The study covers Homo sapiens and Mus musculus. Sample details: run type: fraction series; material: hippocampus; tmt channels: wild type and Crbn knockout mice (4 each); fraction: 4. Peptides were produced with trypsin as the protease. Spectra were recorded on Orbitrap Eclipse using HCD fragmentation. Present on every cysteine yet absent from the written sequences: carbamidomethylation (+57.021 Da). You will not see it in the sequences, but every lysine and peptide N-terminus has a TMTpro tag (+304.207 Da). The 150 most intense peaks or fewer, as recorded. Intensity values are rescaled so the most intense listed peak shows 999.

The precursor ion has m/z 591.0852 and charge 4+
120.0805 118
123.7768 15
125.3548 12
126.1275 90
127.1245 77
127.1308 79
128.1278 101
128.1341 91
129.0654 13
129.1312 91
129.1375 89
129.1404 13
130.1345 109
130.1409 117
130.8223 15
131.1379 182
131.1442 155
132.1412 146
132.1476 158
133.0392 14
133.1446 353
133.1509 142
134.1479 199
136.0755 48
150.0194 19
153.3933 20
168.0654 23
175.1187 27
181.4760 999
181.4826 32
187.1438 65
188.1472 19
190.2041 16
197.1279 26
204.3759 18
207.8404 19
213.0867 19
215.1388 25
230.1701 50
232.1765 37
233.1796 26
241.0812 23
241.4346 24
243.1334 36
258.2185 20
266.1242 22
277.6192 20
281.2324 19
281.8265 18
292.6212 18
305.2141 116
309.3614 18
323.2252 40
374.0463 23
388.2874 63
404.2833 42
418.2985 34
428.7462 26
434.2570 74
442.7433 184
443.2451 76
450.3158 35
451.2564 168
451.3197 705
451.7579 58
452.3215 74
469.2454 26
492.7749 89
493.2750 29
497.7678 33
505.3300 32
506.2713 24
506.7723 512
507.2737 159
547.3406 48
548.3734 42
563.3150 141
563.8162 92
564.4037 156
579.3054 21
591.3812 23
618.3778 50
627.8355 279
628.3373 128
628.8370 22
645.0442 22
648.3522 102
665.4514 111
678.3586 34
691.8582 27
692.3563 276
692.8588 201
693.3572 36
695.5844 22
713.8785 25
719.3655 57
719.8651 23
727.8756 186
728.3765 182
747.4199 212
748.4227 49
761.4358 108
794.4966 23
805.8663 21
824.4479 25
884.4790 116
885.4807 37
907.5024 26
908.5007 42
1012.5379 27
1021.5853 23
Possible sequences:
  EIAEHQLEEALETLK 0.99
Modified residues: only the fixed ones
Backbone bonds with an ion: 14 of 14
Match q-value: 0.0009
Measured neutral mass: 2360.312 Da
Stretches of unproven order: none
Identified fragments:
| m/z | ion |
|---|---|
| 126.13 | reporter |
| 127.12 | reporter |
| 127.13 | reporter |
| 128.13 | reporter |
| 128.13 | reporter |
| 129.13 | reporter |
| 129.14 | reporter |
| 129.14 | reporter |
| 130.13 | reporter |
| 130.14 | reporter |
| 131.14 | reporter |
| 131.14 | reporter |
| 132.14 | reporter |
| 132.15 | reporter |
| 133.14 | reporter |
| 133.15 | reporter |
| 134.15 | reporter |
| 187.14 | TL-28 internal |
| 188.15 | TL-28 internal 13C |
| 197.13 | TL-18 internal |
| 215.14 | TL internal |
| 243.13 | LE internal |
| 266.12 | HQ internal |
| 305.21 | whole tag |
| 434.26 | b1 |
| 442.74 | b5^2 |
| 443.25 | b5^2 13C |
| 451.32 | y1 |
| 452.32 | y1 13C |
| 497.77 | b6-18^2 |
| 506.77 | b6^2 |
| 507.27 | b6^2 13C |
| 547.34 | b2 |
| 563.32 | b7^2 |
| 563.82 | b7^2 13C |
| 564.40 | y2 |
| 618.38 | b3 |
| 627.84 | b8^2 |
| 628.34 | b8^2 13C |
| 628.84 | b8^2 13C2 |
| 665.45 | y3 |
| 692.36 | b9^2 |
| 692.86 | b9^2 13C |
| 693.36 | b9^2 13C2 |
| 719.37 | b10-17^2 |
| 719.87 | b10-17^2 13C |
| 727.88 | b10^2 |
| 728.38 | b10^2 13C |
| 747.42 | b4 |
| 748.42 | b4 13C |
| 794.50 | y4 |
| 884.48 | b5 |
| 885.48 | b5 13C |
| 1012.54 | b6 |